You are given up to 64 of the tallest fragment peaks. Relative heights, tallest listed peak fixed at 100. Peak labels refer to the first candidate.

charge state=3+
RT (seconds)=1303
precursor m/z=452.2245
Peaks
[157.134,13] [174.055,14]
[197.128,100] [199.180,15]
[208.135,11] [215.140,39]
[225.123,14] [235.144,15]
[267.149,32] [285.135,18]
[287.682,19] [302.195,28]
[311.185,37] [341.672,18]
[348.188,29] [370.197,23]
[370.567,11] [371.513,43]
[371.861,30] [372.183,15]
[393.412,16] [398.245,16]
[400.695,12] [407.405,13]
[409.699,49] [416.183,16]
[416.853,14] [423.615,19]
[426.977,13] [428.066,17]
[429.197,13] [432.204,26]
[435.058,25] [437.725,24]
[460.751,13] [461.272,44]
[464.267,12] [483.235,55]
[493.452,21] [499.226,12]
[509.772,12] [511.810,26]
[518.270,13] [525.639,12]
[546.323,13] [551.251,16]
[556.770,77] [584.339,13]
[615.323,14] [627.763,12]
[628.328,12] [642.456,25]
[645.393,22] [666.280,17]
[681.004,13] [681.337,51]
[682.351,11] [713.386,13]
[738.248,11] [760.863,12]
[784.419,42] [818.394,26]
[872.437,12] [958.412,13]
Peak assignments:
302.195 y2
518.270 y4
681.337 y5
818.394 y6
409.699 y6++
483.235 y7++
556.770 y8++
371.513 y8+++
400.695 y6-H2O++
225.123 b2-H2O
215.140 a2
432.204 int(FFH)
Sequence: EIFFHYSEFK(+8) 99%
Mods: a heavy SILAC label on K10
Elemental formula: C61[13C]6H87N11[15N]2O17
Mass error: +2.3 ppm
Protein: Cold shock domain-containing protein E1 (CSDE1, O75534)
Residues: 208-217
Organism: Homo sapiens
Stretches of unproven order: E1-I2, S7-E8, F9-K10

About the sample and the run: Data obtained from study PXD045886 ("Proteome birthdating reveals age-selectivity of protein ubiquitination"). Sample species: Homo sapiens. The sample: treatment: vehicle (DMSO). Proteolysis: trypsin. Acquired on Orbitrap Fusion Lumos with HCD.